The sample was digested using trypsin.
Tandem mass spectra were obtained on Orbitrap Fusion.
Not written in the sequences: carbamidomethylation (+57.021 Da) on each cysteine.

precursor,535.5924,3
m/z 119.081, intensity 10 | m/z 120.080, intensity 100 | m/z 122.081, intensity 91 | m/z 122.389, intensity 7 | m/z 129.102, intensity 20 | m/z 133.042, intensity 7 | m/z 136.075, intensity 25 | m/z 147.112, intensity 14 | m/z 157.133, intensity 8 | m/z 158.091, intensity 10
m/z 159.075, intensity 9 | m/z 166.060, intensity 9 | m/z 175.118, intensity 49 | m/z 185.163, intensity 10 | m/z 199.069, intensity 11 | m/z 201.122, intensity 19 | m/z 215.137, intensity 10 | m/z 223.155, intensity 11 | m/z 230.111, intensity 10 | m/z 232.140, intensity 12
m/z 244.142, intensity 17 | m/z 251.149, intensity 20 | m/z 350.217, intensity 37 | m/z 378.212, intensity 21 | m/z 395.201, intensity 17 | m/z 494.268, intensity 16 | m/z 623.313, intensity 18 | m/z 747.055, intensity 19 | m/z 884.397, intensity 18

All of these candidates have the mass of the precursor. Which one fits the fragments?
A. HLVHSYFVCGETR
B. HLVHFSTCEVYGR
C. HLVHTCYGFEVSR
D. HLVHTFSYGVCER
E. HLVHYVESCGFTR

Answer: B
Matched b and y ions by option: 4 for A, 9 for B, 4 for C, 4 for D and 4 for E.

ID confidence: secure
Marked peaks:
y1 +R	175.118
y2 +G	232.140
y3 +Y	395.201
y4 +V	494.268
y5 +E	623.313
y7 +TC	884.397
b2 +HL	251.149
b3 +V	350.217
b4^2 +H	244.142
y1-NH3	158.091
a2	223.155
imm. F	120.080
imm. C(cam)	133.042
imm. Y	136.075